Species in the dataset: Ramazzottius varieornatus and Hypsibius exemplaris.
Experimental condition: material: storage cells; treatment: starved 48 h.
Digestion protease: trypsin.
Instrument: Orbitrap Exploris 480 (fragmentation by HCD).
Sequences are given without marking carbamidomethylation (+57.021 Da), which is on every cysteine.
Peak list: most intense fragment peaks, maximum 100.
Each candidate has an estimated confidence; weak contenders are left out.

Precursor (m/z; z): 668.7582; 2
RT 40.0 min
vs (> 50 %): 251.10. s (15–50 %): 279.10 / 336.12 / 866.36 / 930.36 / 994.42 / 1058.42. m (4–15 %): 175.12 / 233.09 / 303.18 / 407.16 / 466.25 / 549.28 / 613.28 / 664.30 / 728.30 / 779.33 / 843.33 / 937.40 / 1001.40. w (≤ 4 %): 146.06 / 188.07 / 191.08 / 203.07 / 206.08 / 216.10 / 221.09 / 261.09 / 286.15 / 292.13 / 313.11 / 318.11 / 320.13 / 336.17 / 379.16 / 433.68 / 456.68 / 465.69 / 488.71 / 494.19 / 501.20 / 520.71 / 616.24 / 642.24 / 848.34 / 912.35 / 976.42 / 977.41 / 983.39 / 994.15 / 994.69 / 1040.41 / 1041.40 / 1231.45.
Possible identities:
1. DYGASDDM(ox)YQR (near certain)
Matched intensity: 93%; Bond coverage: 8 of 10; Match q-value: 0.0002; Taxon: Ramazzottius varieornatus; Measured neutral mass: 1335.502 Da
Identified fragments:
y1: 175.12
y2: 303.18
y4: 613.28
y5: 728.30
y6: 843.33
y7: 930.36
y7++: 465.69
y8: 1001.40
y8++: 501.20
y9: 1058.42
b2: 279.10
b3: 336.12
b4: 407.16
b5: 494.19
y2-NH3: 286.15
y4-CH4SO: 549.28
y5-CH4SO: 664.30
y6-CH4SO: 779.33
y7-CH4SO: 866.36
y7-H2O: 912.35
y7-CH4SO++: 433.68
y7-H2O++: 456.68
y8-CH4SO: 937.40
y8-H2O: 983.39
y9-CH4SO: 994.42
y9-H2O: 1040.41
y9-NH3: 1041.40
y9-H2O++: 520.71
b2-H2O: 261.09
b3-H2O: 318.11
a2: 251.10
a4: 379.16
internal SD: 203.07
internal GAS: 216.10
internal YG: 221.09
internal YQ: 292.13